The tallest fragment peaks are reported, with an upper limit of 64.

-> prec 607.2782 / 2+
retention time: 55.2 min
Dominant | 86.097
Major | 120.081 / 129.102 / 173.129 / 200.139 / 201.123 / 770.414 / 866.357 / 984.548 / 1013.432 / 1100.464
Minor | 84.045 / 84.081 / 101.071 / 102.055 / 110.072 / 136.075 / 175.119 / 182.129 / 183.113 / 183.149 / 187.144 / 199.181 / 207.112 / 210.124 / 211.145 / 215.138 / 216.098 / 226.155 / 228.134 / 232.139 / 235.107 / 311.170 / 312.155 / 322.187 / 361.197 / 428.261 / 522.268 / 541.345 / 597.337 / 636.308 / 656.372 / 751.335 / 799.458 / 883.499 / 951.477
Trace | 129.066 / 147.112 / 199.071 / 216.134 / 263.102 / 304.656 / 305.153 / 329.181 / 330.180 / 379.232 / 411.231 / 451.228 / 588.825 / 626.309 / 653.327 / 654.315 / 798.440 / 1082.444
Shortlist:
1. ISFDDNAEFR (99%)
Mass error: +0.6 ppm | Share of listed intensity explained: 50% | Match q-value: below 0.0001 | Species: Nasonia vitripennis | Stretches of unproven order: none
Matched peaks: {"84.05": "immonium E-H2O", "86.10": "immonium L/I", "102.06": "immonium E", "120.08": "immonium F", "173.13": "a2", "175.12": "y1", "183.11": "b2-H2O", "201.12": "b2", "207.11": "SF-CO internal", "235.11": "SF internal", "263.10": "FD internal", "322.19": "y2", "330.18": "b3-H2O", "451.23": "y3", "522.27": "y4", "636.31": "y5", "751.34": "y6", "866.36": "y7", "1013.43": "y8", "1082.44": "y9-H2O", "1100.46": "y9"}
Apparently also in the isolation window: QVTINDLPVGR [z=2] - b2 228.13, y2 232.14, b3 329.18, y4 428.26, y5 541.35, y6 656.37, y7 770.41, y8 883.50, y9 984.55

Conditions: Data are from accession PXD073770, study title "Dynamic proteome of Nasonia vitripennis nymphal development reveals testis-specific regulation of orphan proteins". Sample origin: Nasonia vitripennis. Digestion enzyme: trypsin. Source instrument: Q Exactive HF.